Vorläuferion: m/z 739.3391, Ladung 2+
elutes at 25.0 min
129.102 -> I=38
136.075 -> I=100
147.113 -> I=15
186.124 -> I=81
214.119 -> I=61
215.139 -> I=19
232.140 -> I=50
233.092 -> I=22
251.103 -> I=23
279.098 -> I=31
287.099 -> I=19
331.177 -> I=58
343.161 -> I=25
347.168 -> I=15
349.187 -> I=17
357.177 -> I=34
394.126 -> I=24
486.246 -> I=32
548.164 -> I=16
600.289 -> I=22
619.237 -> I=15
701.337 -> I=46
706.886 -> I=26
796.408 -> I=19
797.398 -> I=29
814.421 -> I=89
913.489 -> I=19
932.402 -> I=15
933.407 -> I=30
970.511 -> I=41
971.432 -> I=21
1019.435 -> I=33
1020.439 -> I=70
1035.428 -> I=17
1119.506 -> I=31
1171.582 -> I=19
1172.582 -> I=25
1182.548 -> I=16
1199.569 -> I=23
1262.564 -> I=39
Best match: YDDNGVLTNHW[Oxidation]K
Confidence: fairly high, 90%
Theoretical neutral mass: 1476.6634 Da | Error: +0.2 ppm | Bond coverage: 10 of 11 | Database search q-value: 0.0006 | Protein: Uncharacterized protein (Fjoh_2061, A5FI85) | Protein's organism: Flavobacterium johnsoniae | Observed mass: 1476.664 Da | Residues the ladder does not order: Y1-D2
Assigned peaks: 129.102 is y1-H2O+, 136.075 is immonium Y, 147.113 is y1+, 215.139 is internal-LT, 251.103 is a2+, 279.098 is b2+, 287.099 is internal-DNG, 331.177 is y2-H2O+, 349.187 is y2+, 394.126 is b3+, 486.246 is y3+, 548.164 is b5-NH3+, 600.289 is y4+, 701.337 is y5+, 796.408 is y6-H2O+, 797.398 is y6-NH3+, 814.421 is y6+, 913.489 is y7+, 970.511 is y8+, 1182.548 is y10-NH3+

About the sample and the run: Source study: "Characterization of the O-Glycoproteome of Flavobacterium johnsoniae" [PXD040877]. Origin (species): Flavobacterium johnsoniae UW101. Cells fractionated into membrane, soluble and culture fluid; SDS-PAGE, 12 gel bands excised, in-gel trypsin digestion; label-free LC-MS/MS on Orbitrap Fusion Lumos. Recorded for this sample: strain: UW101; extract: SDS-PAGE gel bands, trypsin digest. Digestion of the proteins employed trypsin. Instrument: Orbitrap Fusion Lumos.